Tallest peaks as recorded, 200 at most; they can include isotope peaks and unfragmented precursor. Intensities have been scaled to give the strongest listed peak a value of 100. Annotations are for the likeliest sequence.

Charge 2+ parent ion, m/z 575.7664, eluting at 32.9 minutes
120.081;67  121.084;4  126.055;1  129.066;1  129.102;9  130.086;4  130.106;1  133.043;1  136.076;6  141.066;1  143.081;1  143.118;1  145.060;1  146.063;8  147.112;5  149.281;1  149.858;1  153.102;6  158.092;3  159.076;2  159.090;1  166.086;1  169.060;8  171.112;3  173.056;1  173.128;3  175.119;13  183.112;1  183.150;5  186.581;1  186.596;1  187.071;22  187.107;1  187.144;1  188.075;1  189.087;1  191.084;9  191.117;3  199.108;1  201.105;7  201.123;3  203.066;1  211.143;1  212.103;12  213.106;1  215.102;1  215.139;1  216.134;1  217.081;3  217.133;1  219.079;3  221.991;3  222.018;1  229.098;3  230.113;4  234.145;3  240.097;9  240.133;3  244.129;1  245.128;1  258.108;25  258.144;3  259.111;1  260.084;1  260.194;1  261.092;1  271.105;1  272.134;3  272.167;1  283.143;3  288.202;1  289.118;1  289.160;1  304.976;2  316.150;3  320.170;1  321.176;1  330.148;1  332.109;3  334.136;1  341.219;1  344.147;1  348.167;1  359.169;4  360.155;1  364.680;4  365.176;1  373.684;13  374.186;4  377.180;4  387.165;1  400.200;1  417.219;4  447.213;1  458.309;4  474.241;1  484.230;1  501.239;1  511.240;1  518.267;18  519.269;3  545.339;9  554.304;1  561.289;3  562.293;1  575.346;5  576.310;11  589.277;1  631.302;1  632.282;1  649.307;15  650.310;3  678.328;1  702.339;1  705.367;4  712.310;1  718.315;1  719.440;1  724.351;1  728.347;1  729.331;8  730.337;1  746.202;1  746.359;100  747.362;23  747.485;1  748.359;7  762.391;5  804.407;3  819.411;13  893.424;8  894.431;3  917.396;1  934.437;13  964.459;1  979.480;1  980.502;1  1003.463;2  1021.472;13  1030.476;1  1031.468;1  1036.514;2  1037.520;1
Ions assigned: {"120.081": "imm F", "121.084": "imm F isotope", "129.066": "internal GA", "158.092": "y(1)-NH3", "159.076": "a(2)", "169.060": "b(2)-H2O", "175.119": "y(1)", "187.071": "b(2)", "188.075": "b(2) isotope", "201.105": "internal PM-CO", "217.133": "internal FP-CO", "229.098": "internal PM", "230.113": "a(3)", "240.097": "b(3)-H2O", "245.128": "internal FP", "258.108": "b(3)", "259.111": "b(3) isotope", "272.134": "y(2)-NH3", "289.160": "y(2)", "316.150": "y(5)-H2O++", "330.148": "internal PMT", "364.680": "y(6)-H2O++", "373.684": "y(6)++", "374.186": "y(6)++ isotope", "387.165": "b(4)-H2O", "417.219": "y(3)", "447.213": "y(7)++", "501.239": "y(4)-NH3", "518.267": "y(4)", "519.269": "y(4) isotope", "631.302": "y(5)-H2O", "632.282": "y(5)-NH3", "649.307": "y(5)", "650.310": "y(5) isotope", "728.347": "y(6)-H2O", "729.331": "y(6)-NH3", "730.337": "y(6)-NH3 isotope", "746.359": "y(6)", "747.362": "y(6) isotope", "748.359": "y(6) 2nd isotope", "893.424": "y(7)", "894.431": "y(7) isotope", "964.459": "y(8)"}
Suggested sequence: EGAFPMTQNR [99%]
PTMs: none; Calculated mass: 1149.5237 Da; Precursor mass error: -4.7 ppm; Matched intensity: 61%; Backbone bonds with an ion: 8 of 9; Order not fixed by the main ion series: E1-G2

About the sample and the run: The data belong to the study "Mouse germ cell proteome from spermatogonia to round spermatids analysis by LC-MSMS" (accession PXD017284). Organism of origin: Mus musculus. Sample conditions: material: male germ cells; time: round spermatids; fraction: fraction 1. Digest: trypsin. Acquired on Q Exactive HF with HCD.